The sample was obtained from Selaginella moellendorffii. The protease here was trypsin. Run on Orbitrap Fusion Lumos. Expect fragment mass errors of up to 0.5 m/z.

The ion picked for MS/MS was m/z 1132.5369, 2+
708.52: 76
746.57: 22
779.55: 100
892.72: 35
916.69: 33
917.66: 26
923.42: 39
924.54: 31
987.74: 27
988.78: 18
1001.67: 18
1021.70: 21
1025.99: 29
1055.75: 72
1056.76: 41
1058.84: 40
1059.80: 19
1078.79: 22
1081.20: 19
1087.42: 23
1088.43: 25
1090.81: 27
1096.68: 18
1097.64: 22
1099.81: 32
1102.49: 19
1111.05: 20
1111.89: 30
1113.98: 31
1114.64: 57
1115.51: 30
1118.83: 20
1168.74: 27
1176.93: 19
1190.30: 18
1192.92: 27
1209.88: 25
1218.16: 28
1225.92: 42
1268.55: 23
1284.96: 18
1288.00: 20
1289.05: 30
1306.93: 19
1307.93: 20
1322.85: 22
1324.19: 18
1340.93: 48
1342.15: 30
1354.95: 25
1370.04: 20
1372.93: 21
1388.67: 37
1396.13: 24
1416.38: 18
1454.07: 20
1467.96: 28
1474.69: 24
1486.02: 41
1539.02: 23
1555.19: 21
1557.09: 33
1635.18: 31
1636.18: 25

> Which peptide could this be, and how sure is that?
* VYSMDNTIDGLYIAPAFMDK, probability 0.99

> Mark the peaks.
mz,ion
779.55,y7+
708.52,y6+
1055.75,y9+
1340.93,y12+
1225.92,y11+
1056.76,y9+ isotope
1486.02,b13+
892.72,y8+
1557.09,b14+
1467.96,b13-H2O+
1168.74,y10+
1209.88,b11+
1354.95,b12-H2O+
1539.02,b14-H2O+
1078.79,b10-H2O+
1322.85,y12-H2O+
1021.70,b9-H2O+
1372.93,b12+
1555.19,y14+
1454.07,y13+
1001.67,y18++
1096.68,b10+

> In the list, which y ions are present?
y6, y7, y8, y9, y10, y11, y12, y13, y14 and y18.